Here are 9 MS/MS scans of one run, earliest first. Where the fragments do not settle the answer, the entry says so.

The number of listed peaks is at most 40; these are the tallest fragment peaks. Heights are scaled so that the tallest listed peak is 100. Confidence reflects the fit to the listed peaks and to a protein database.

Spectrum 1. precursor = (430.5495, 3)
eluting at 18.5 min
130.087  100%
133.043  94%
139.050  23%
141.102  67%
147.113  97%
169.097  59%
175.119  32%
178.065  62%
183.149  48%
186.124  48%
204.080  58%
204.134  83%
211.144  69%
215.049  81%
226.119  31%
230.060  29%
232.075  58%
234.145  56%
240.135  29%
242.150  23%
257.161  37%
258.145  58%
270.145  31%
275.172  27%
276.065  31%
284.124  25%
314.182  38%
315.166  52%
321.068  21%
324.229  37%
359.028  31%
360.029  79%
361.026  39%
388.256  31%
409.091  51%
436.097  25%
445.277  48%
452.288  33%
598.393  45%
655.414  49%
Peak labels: 147.113 (y1), 275.172 (y2), 388.256 (y3), 598.393 (y5), 232.075 (b2), 130.087 (y1-NH3), 257.161 (y2-H2O), 258.145 (y2-NH3), 204.080 (a2), 324.229 (int. PLL), 436.097 (int. C(+57.02)C(+57.02)D), 452.288 (int. PLLQ), 133.043 (Imm-C(cam))
Assignment: AC(+57.02)C(+57.02)DK(+57.02)PLLQK
Certainty: very low
Other possibilities: (+57.02)-AC(+57.02)C(+57.02)DKPLLQK, very low; AC(+57.02)C(+57.02)D(+57.02)KPLLQK, very low

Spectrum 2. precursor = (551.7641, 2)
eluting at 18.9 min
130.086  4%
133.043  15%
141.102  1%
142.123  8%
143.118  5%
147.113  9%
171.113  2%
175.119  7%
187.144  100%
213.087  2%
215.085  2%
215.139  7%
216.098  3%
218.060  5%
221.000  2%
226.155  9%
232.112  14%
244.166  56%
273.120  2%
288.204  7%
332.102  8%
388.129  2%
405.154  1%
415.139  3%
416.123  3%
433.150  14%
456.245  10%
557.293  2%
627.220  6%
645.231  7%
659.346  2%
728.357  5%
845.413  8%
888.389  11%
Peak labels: 147.113 (y1), 244.166 (y2), 456.245 (y4), 557.293 (y5), 728.357 (y7), 888.389 (y8), 215.139 (b2), 130.086 (y1-NH3), 226.155 (y2-H2O), 187.144 (a2), 213.087 (int. PD), 216.098 (int. NT), 218.060 (int. C(+57.02)G), 273.120 (int. GNT), 332.102 (int. C(+57.02)GN), 433.150 (int. C(+57.02)GNT), 133.043 (Imm-C(cam))
Assignment: TIC(+57.02)GNTPDPK
Certainty: very high
Other possibilities: none close
Modifications: carbamidomethylation on C3 | Mass error: +1.1 ppm | Cleavage: one end was not made by the enzyme | Stretches of unproven order: T1-I2, G4-N5, P7-D8

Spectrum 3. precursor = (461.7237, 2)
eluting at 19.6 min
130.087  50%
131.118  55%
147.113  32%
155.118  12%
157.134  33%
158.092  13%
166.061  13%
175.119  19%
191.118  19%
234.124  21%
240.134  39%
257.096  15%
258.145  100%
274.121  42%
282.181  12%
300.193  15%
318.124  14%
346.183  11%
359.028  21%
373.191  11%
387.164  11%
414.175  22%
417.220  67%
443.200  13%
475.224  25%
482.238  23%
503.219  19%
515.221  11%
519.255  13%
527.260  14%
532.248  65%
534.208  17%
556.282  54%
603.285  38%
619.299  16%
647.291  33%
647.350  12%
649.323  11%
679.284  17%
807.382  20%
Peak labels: 147.113 (y1), 649.323 (y5), 274.121 (b2), 373.191 (b3), 130.087 (y1-NH3), 532.248 (y4-H2O), 503.219 (int. VLHE(+23.96))
Assignment: LC(+57.02)VLHEK with an aluminium ion in place of three protons (+23.958 Da) (unlocalised)
Certainty: high
Other possibilities: none close

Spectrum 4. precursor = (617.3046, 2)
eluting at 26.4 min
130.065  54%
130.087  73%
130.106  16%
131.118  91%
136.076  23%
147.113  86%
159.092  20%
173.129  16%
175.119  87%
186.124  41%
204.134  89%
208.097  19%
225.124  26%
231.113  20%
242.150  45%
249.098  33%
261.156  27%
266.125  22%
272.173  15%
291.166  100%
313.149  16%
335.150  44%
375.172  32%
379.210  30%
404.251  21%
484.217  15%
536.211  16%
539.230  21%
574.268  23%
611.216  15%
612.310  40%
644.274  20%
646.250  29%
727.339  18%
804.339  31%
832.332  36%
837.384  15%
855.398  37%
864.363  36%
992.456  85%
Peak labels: 147.113 (y1), 204.134 (y2), 291.166 (y3), 404.251 (y4), 727.339 (y6), 855.398 (y7), 992.456 (y8), 242.150 (b2), 379.210 (b3), 644.274 (b5), 130.087 (y1-NH3), 186.124 (y2-H2O), 837.384 (y7-H2O), 225.124 (b2-NH3), 266.125 (int. QH), 159.092 (Imm-W)
Assignment: IQHQDWLSGK + a sodium ion in place of a proton (+21.982 Da) (site open)
Certainty: high
Other possibilities: none close

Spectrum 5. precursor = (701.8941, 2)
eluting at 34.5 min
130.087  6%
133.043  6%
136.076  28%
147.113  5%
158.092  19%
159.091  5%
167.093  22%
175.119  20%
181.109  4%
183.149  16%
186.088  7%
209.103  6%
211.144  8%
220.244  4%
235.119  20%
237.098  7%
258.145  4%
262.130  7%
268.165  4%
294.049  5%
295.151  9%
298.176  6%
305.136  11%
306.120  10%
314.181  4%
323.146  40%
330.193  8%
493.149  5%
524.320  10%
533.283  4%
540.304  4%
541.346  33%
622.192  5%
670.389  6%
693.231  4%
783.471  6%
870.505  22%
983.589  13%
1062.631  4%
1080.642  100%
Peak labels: 175.119 (y1), 541.346 (y5), 670.389 (y6), 783.471 (y7), 870.505 (y8), 983.589 (y9), 1080.642 (y10), 186.088 (b2), 323.146 (b3), 533.283 (b5), 314.181 (y3-NH3), 524.320 (y5-NH3), 1062.631 (y10-H2O), 305.136 (b3-H2O), 158.092 (a2), 295.151 (a3), 181.109 (int. AH-CO), 183.149 (int. PL-CO), 209.103 (int. AH), 211.144 (int. PL), 235.119 (int. HP), 268.165 (int. PIG), 298.176 (int. PLS), 540.304 (int. PLSIE)
Assignment: (+57.02)-GAHPLSIEPIGVR
Certainty: moderate
Other possibilities: none close

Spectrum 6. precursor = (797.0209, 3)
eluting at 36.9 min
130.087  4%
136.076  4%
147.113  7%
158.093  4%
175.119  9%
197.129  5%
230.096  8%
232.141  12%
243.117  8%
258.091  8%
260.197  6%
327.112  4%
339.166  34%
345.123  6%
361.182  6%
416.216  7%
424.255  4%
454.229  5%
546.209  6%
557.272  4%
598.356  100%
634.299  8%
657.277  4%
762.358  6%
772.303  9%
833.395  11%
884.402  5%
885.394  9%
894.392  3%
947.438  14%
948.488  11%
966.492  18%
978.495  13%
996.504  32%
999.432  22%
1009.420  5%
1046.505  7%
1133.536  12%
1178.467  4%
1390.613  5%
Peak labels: 175.119 (y1), 232.141 (y2), 361.182 (y3), 634.299 (y5), 762.358 (y6), 833.395 (y7), 947.438 (y8), 1046.505 (y9), 1133.536 (y10), 1390.613 (y12), 546.209 (b4), 772.303 (b6), 885.394 (b7), 999.432 (b8), 158.093 (y1-NH3), 327.112 (int. PC(+57.02)S-H2O), 345.123 (int. PC(+57.02)S), 454.229 (int. PELN)
Assignment: NC(+57.02)RN(+0.98)PELNPC(+57.02)SVNAQC(+57.02)IEGR
Certainty: low
Other possibilities: N(+0.98)C(+57.02)RNPELNPC(+57.02)SVNAQC(+57.02)IEGR, low

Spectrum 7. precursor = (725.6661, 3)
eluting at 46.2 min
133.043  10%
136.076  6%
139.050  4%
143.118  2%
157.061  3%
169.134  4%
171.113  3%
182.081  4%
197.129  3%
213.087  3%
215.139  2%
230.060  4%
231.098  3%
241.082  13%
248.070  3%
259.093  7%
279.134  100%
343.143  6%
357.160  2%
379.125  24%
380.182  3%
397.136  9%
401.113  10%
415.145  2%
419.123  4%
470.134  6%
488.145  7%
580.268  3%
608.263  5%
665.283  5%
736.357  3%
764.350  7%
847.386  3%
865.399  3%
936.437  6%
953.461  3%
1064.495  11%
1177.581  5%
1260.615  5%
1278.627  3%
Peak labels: 182.081 (y1), 279.134 (y2), 380.182 (y3), 259.093 (b2), 419.123 (b3), 241.082 (b2-H2O), 401.113 (b3-H2O), 488.145 (b4-H2O), 231.098 (a2), 169.134 (int. PV-CO), 197.129 (int. PV), 215.139 (int. LT), 230.060 (int. C(+57.02)S-H2O), 248.070 (int. C(+57.02)S), 357.160 (int. PVC(+57.02)), 608.263 (int. PVC(+57.02)GGH), 133.043 (Imm-C(cam)), 136.076 (Imm-Y)
Assignment: EEC(+57.02)SIPVC(+57.02)GGHGVTAQLTPY
Certainty: high
Other possibilities: none close
Modifications: carbamidomethylation on C3 and carbamidomethylation on C8 | Mass error: -0.4 ppm | Cleavage: one end was not made by the enzyme | Stretches of unproven order: S4-L17

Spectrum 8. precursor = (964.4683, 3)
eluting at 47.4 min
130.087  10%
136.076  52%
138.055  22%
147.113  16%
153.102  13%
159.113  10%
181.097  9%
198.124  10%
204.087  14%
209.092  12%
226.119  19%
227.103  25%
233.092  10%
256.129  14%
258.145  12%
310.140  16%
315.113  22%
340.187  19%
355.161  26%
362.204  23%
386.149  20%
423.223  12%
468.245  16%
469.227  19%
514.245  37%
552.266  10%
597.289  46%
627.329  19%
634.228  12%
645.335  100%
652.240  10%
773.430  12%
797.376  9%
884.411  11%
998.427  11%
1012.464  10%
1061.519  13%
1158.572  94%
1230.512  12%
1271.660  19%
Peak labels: 147.113 (y1), 362.204 (y3), 645.335 (y5), 773.430 (y6), 1061.519 (y9), 1158.572 (y10), 1271.660 (y11), 226.119 (b2), 355.161 (b3), 468.245 (b4), 597.289 (b5), 998.427 (b9), 130.087 (y1-NH3), 258.145 (y2-NH3), 627.329 (y5-H2O), 1230.512 (b11-H2O), 198.124 (a2), 209.092 (int. PE-H2O), 227.103 (int. PE), 315.113 (int. PGC(+57.02)), 340.187 (int. PEL), 386.149 (int. PGC(+57.02)A), 469.227 (int. PELE), 514.245 (int. PGC(+57.02)AK), 652.240 (int. PSGC(+57.02)YS), 136.076 (Imm-Y)
Assignment: (+57.02)-APELEPSGC(+57.02)YSVSSVLPGC(+57.02)AKPWSQK
Certainty: low
Other possibilities: none close

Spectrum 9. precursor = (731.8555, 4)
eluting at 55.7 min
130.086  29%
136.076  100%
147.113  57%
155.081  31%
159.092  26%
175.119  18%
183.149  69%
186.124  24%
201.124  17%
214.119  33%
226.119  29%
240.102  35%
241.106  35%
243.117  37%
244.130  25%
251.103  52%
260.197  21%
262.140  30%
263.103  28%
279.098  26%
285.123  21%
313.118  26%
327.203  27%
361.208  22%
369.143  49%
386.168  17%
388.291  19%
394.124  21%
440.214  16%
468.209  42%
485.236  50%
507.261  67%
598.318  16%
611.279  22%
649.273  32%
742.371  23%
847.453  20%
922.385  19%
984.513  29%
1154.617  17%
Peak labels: 147.113 (y1), 260.197 (y2), 388.291 (y3), 847.453 (y7), 984.513 (y8), 1154.617 (y10), 386.168 (b4), 485.236 (b5), 598.318 (b6), 742.371 (b8), 130.086 (y1-NH3), 369.143 (b4-NH3), 468.209 (b5-NH3), 244.130 (a3), 155.081 (int. GP), 186.124 (int. VN-CO), 201.124 (int. IS), 214.119 (int. VN), 251.103 (int. DY-CO), 263.103 (int. FD), 279.098 (int. DY), 327.203 (int. NVI), 394.124 (int. DYD), 136.076 (Imm-Y)
Assignment: N(+0.98)GVNVISGPIFDYDYDGLHDTQDKIK
Certainty: moderate
Other possibilities: NGVN(+0.98)VISGPIFDYDYDGLHDTQDKIK, very low

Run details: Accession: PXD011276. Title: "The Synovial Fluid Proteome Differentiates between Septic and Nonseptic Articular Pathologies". The sample is from Equus caballus. Experimental condition: material: synovial fluid; health: osteoarthritis; extract: ProteoMiner low-abundance protein enrichment, on-bead tryptic digest. The digestion used trypsin. Spectra were acquired on Q Exactive.